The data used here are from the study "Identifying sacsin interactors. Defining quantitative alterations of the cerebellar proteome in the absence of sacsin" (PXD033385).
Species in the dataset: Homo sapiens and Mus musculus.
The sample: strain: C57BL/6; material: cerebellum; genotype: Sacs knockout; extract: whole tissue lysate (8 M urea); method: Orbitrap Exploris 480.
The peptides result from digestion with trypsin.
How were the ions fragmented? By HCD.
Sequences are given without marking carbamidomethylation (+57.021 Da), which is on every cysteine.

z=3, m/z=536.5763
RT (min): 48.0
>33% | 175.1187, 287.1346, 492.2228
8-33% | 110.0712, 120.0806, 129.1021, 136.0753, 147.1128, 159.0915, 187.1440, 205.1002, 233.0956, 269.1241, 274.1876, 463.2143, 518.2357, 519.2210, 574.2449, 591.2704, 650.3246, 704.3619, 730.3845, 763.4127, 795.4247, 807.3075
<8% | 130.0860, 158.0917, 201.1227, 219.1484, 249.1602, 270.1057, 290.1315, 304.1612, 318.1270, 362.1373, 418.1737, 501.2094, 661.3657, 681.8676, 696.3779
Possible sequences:
1. WMYPGDGPLQSNDK (90%)
PTMs: none
Calculated mass: 1606.7086 Da
Precursor error: -0.9 ppm
Explained intensity: 32%
Backbone bonds with an ion: 6 of 13
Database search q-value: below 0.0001
Protein: Rabphilin-3A (Rph3a, P47708)
Taxon: Mus musculus
Precursor neutral mass: 1606.707 Da
Order not shown by the fragments: W1-M2, Y3-G7, S11-D13
Ions assigned:
147.1128 → y1
463.2143 → y4
591.2704 → y5
704.3619 → y6
318.1270 → b2
807.3075 → b7
129.1021 → y1-H2O
130.0860 → y1-NH3
574.2449 → y5-NH3
287.1346 → y5-H2O(2+)
290.1315 → a2
270.1057 → int PGD
136.0753 → immonium Y
159.0915 → immonium W